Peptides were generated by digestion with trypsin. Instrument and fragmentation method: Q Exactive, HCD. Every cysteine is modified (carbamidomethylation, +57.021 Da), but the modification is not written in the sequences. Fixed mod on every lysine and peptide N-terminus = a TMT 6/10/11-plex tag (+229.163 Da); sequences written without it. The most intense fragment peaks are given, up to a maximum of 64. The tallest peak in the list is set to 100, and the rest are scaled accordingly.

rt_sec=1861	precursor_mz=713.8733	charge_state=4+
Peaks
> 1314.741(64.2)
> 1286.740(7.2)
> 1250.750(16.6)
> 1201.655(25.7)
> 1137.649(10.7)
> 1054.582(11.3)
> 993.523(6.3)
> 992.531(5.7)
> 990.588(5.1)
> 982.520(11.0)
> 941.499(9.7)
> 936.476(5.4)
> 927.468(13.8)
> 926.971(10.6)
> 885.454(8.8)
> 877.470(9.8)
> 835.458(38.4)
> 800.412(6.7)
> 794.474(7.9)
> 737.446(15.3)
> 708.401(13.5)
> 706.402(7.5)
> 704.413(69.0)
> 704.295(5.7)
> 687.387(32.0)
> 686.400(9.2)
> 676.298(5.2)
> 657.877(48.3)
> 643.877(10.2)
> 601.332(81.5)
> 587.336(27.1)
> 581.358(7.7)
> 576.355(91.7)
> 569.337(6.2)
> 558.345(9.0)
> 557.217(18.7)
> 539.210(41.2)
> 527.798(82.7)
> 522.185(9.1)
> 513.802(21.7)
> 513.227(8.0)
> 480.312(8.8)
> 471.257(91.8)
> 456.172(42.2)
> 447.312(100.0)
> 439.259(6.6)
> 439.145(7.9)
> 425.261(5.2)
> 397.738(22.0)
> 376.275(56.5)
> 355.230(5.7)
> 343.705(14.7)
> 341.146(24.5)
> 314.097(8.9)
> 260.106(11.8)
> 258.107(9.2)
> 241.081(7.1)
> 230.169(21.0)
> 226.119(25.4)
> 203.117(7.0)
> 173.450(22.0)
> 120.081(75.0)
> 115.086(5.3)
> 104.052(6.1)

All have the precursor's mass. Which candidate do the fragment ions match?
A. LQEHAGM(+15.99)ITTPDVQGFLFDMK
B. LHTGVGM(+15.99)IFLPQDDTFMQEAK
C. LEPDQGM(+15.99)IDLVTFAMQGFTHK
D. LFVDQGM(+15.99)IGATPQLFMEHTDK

The answer is B.

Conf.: 99%
Ion assignments:
104.052,M immonium
120.081,F immonium
226.119,internal PQ
230.169,intact tag
258.107,internal QE
260.106,internal MQ
341.146,internal PQD
343.705,y4-H2O^2+
376.275,y1
397.738,b6^2+
447.312,y2
456.172,internal PQDD
471.257,b7^2+
480.312,b2
527.798,b8^2+
557.217,internal PQDDT
558.345,y3-H2O
576.355,y3
581.358,b3
601.332,b9^2+
657.877,b10^2+
686.400,y4-H2O
687.387,y4-NH3
704.413,y4
706.402,b11^2+
737.446,b5
794.474,b6
835.458,y5
885.454,b14^2+
926.971,b15-H2O^2+
927.468,b15-NH3^2+
941.499,b7
982.520,y6
990.588,b8-CH4SO
1054.582,b8
1201.655,b9
1250.750,b10-CH4SO
1286.740,a10
1314.741,b10